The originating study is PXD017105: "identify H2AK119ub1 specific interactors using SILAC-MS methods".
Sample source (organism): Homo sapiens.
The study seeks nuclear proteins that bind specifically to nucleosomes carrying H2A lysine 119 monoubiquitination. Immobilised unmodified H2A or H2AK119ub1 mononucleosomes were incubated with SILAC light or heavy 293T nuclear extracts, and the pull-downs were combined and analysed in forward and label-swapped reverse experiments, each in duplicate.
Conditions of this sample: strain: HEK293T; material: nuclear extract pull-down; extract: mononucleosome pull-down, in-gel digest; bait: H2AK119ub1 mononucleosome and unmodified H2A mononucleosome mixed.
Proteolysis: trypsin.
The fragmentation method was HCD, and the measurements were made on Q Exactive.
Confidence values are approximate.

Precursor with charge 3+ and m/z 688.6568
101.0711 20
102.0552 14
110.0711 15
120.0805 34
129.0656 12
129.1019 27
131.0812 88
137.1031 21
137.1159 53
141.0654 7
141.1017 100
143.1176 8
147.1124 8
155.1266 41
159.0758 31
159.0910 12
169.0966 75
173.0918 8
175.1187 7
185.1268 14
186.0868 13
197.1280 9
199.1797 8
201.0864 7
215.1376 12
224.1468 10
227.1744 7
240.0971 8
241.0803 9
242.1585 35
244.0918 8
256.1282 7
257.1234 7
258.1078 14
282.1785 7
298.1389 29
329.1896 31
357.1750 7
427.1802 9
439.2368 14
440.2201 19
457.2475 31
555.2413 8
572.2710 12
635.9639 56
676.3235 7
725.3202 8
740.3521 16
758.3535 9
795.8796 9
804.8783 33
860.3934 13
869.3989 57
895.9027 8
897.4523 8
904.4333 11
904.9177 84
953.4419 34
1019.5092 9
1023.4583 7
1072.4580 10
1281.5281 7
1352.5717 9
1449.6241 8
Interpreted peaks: y(1) +K[Label:13C(6)15N(2)] = 155.13, y(2) +S = 242.16, y(3) +S = 329.19, y(4) +Q = 457.25, y(5) +D = 572.27, y(6) +W = 758.35, y(9) +GPC[Carbamidomethyl] = 1072.46, y(11)^2+ +LR[Label:13C(6)15N(4)] = 676.32, y(12)^2+ +Q = 740.35, y(13)^2+ +E = 804.88, y(14)^2+ +E = 869.40, y(15)^2+ +A = 904.92, y(16)^2+ +P = 953.44, y(16)^3+ = 635.96, b(2) +SA = 159.08, b(3) +P = 256.13, y(1)-H2O = 137.12, y(2)-H2O = 224.15, y(4)-H2O = 439.24, y(4)-NH3 = 440.22, y(13)-H2O^2+ = 795.88, y(14)-H2O^2+ = 860.39, b(2)-H2O = 141.07, a(2) = 131.08, AP-CO internal = 141.10, AP internal = 169.10, AE-CO internal = 173.09, AE internal = 201.09, EQ-H2O internal = 240.10, DQ internal = 244.09, EQ internal = 258.11, PAE internal = 298.14, PAEE internal = 427.18, PAEEQ internal = 555.24, imm. Q = 101.07, imm. E = 102.06, imm. W = 159.09
Proposed sequence: SAPAEEQLR[Label:13C(6)15N(4)]GPC[Carbamidomethyl]WDQSSK[Label:13C(6)15N(2)] - 99%
Mods: a heavy SILAC label on R9, carbamidomethylation on C12 and a heavy SILAC label on K18
Chemical formula: C73[13C]12H132N20[15N]6O31S
Theoretical neutral mass: 2062.9497 Da
Precursor error: -0.6 ppm
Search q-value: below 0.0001
Source protein: PIN2/TERF1-interacting telomerase inhibitor 1 (PINX1, Q96BK5)
Location: 254-271
Taxon: Homo sapiens
Observed mass: 2062.949 Da
Stretches of unproven order: S1-A2, L8-R9, G10-C12